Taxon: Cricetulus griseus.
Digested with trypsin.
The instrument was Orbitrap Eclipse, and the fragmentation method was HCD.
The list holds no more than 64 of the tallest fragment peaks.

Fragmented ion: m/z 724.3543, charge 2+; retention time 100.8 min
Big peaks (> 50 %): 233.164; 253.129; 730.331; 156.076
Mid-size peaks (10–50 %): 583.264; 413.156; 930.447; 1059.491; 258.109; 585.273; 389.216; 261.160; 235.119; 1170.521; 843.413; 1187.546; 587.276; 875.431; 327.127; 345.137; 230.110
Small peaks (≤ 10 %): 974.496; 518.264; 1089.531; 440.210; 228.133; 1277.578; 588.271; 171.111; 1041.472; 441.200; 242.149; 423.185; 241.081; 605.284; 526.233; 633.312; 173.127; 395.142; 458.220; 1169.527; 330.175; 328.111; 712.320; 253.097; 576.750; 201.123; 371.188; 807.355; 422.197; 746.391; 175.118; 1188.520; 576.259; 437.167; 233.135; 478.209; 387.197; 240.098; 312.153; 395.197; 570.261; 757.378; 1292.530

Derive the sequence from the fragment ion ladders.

With a charge of 2+, the precursor at m/z 724.3543 amounts to 1446.694 Da as a neutral molecule.

The y ions, taken from the C-terminus, build up from water plus a proton (19.018):
y1 156.076: +137.058 = H
y2 253.129: +97.053 = P
y3 413.156: +160.027 = C(+57.02)
y5 583.264: +170.108 = possibly A + V, or G + L/I (order not shown)
y6 730.331: +147.067 = F
y7 843.413: +113.082 = L/I
y8 930.447: +87.034 = S
y9 1059.491: +129.044 = E
y10 1187.546: +128.055 = Q
Subtracting the last y ion from MH+: 260.16 = possibly F + L/I (order not shown)

In the b series, reading runs from the N-terminus and begins at a proton (1.007):
b2 261.160: +260.153 = possibly F + L/I (order not shown)
b3 389.216: +128.056 = Q
b4 518.264: +129.048 = E
b5 605.284: +87.020 = S

What the steps support is [260.153]QESLF[170.108]C[Carbamidomethyl]PH; they leave the rest open. Mass does not tell L from I, so L stands for either.

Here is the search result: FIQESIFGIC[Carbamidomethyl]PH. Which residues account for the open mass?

260.153: FI, 260.152 by calculation
170.108: GI, 170.106 by calculation
Whole peptide: calculated 1446.697 Da, measured 1446.694.

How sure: 0.99
Ion assignments: 156.076 y1; 171.111 internal GI; 173.127 internal SI-CO; 201.123 internal SI; 230.110 internal QE-CO; 233.164 a2; 235.119 y2-H2O; 240.098 internal QE-H2O; 242.149 internal IQ; 253.129 y2; 258.109 internal QE; 261.160 b2; 327.127 internal QES-H2O; 345.137 internal QES; 389.216 b3; 413.156 y3; 458.220 internal IQES; 478.209 internal FGIC[Carbamidomethyl]; 518.264 b4; 583.264 y5; 585.273 y10-H2O^2+; 587.276 b5-H2O; 588.271 b5-NH3; 605.284 b5; 730.331 y6; 843.413 y7; 930.447 y8; 1041.472 y9-H2O; 1059.491 y9; 1169.527 y10-H2O; 1170.521 y10-NH3; 1187.546 y10